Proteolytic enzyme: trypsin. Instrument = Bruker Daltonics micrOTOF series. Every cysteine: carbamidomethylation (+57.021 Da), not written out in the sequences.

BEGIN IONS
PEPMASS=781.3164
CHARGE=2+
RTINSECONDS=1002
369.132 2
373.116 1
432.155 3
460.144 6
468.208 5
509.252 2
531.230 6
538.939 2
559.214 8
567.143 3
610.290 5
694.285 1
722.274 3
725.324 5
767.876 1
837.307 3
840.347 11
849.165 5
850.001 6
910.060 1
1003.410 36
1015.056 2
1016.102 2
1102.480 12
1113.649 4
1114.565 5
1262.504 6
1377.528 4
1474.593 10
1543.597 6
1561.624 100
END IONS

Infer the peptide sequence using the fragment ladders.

The precursor, m/z 781.3164 with charge state 2+, has neutral mass 1560.618 Da.

Here is the y series, read from the C-terminus and starting from water plus a proton (19.018):
y(n) 509.252: +490.234 = an open gap
y(n) 610.290: +101.038 = T
y(n) 725.324: +115.034 = D
y(n) 840.347: +115.023 = D
y(n) 1003.410: +163.063 = Y
y(n) 1102.480: +99.070 = V
y(n) 1262.504: +160.024 = C(+57.02)
y(n) 1377.528: +115.024 = D
y(n) 1474.593: +97.065 = P
Subtracting the last y ion from MH+: 87.03 = S

b-ion series, N-terminus onward, starting at 1.007 (a proton):
b(n) 460.144: +459.137 = an open gap
b(n) 559.214: +99.070 = V
b(n) 722.274: +163.060 = Y
b(n) 837.307: +115.033 = D

So far the sequence reads SPDCVYDDT[gap 490.234], with masses in place of the unread parts.

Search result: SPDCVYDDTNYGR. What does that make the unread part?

490.234 Da is NYGR, whose residues add up to 490.229.
Calculated mass 1560.615 Da; observed 1560.618 Da.

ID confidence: 0.99
Assignments:
- y4, 509.252
- y5, 610.290
- y6, 725.324
- y7, 840.347
- y8, 1003.410
- y9, 1102.480
- y10, 1262.504
- y11, 1377.528
- y12, 1474.593
- b4, 460.144
- b5, 559.214
- b6, 722.274
- b7, 837.307
- a4, 432.155
- a6, 694.285
- precursor, 1561.624
- int PDC, 373.116